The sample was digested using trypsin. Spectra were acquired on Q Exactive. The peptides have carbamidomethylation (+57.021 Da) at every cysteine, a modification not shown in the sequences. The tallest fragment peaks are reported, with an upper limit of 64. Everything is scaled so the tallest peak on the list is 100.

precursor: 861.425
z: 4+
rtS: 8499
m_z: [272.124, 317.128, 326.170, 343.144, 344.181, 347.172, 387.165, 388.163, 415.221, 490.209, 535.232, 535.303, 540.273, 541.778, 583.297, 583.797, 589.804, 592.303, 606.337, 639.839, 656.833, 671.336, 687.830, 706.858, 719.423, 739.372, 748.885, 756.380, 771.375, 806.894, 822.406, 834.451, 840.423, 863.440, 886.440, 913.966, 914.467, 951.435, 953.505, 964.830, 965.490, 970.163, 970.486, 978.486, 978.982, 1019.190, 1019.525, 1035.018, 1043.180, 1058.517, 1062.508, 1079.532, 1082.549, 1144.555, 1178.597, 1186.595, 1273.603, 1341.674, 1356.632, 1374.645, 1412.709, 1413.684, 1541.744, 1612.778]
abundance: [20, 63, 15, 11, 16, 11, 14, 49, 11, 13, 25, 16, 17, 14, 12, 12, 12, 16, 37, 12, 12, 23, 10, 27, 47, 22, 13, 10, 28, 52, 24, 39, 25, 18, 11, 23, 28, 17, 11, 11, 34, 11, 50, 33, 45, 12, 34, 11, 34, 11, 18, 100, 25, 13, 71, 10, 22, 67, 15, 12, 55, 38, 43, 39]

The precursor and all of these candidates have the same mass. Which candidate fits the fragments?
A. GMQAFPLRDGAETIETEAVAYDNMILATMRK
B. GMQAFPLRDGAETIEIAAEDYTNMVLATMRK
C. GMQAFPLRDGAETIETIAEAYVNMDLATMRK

GMQAFPLRDGAETIETIAEAYVNMDLATMRK (C). Matching b and y ions: 16 for A, 16 for B and 30 for C.

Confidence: 0.99
Fragment matches: 272.12 = internal-AEA, 317.13 = b3, 326.17 = internal-ETI-H2O, 344.18 = internal-ETI, 347.17 = internal-QAF, 388.16 = b4, 415.22 = internal-AETI, 535.23 = b5, 535.30 = y4, 540.27 = y9++, 589.80 = y10++, 606.34 = y5, 671.34 = y11++, 687.83 = b13++, 706.86 = y12++, 719.42 = y6, 771.38 = y13++, 806.89 = y14++, 834.45 = y7, 863.44 = y15++, 913.97 = y16++, 914.47 = y16++ M+1, 965.49 = y8, 970.16 = y26+++, 978.49 = y17++, 978.98 = y17++ M+1, 1019.19 = y27+++, 1019.53 = y27+++ M+1, 1035.02 = y18++, 1062.51 = y9-NH3, 1079.53 = y9, 1144.56 = b11, 1178.60 = y10, 1273.60 = b12, 1341.67 = y11, 1356.63 = b13-H2O, 1374.65 = b13, 1412.71 = y12, 1541.74 = y13, 1612.78 = y14